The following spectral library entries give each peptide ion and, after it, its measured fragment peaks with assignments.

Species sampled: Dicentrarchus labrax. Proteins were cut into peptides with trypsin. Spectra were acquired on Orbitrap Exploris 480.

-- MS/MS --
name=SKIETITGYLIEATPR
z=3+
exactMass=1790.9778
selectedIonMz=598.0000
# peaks
120.081 (17.5)
129.102 (41.1)
130.086 (9.1)
133.043 (6.0)
136.076 (67.9) (immonium Y)
147.113 (16.6)
159.076 (3.6)
159.092 (4.2)
159.112 (8.3)
175.119 (8.3) (y1)
183.149 (3.6)
187.144 (11.1)
192.103 (3.5)
193.097 (7.3)
199.181 (8.5)
204.080 (5.0)
215.049 (5.3)
215.139 (10.4)
216.135 (4.3) (b2)
217.134 (3.5)
226.155 (7.1)
227.176 (3.9)
232.075 (7.7)
237.123 (100.0)
240.134 (3.1)
242.150 (3.9)
243.133 (6.0)
244.165 (38.0)
245.130 (3.9)
245.165 (3.9)
255.145 (9.5) (y2-17)
265.118 (21.2)
272.172 (10.2) (y2)
273.134 (6.6)
278.115 (4.4)
301.128 (6.7)
310.176 (7.2)
322.140 (3.4) (TGY internal)
331.142 (4.8)
346.177 (5.4)
353.693 (3.1)
354.193 (4.2)
373.221 (8.4) (y3)
374.170 (9.4)
379.161 (8.5)
404.196 (21.5)
414.213 (7.2)
426.246 (4.5) (y4-18)
444.256 (31.3) (y4)
461.204 (6.9)
483.268 (4.6)
512.745 (4.3)
517.281 (23.1)
520.214 (3.0)
527.294 (3.0)
555.286 (6.4) (y5-18)
556.302 (3.9)
559.309 (3.2) (b5)
560.273 (3.6)
561.271 (4.2)
573.299 (67.9) (y5)
589.288 (5.6)
591.657 (4.4)
609.329 (3.3)
610.327 (4.4)
630.365 (24.6)
650.357 (5.1)
672.394 (4.8) (b6)
673.384 (3.4)
686.383 (46.1) (y6)
706.377 (27.5)
707.380 (37.5)
716.373 (7.2)
718.394 (3.3)
767.405 (4.1)
771.883 (4.2)
772.400 (3.4)
773.432 (3.4)
780.892 (8.4)
784.428 (3.8)
784.940 (3.3)
785.441 (4.8)
799.466 (12.0) (y7)
812.449 (4.6) (b8-18)
816.444 (21.9)
818.458 (5.0)
820.471 (5.0)
830.463 (14.3) (b8)
913.463 (8.3)
930.487 (40.6)
953.545 (3.3)
960.500 (3.3)
975.510 (7.2) (b9-18)
978.557 (3.0)
979.539 (4.8)
993.526 (20.4) (b9)
1019.572 (3.6)
1024.489 (5.0)
1088.596 (3.8) (b10-18)
1106.610 (14.7) (b10)
Confidence: near certain, 99%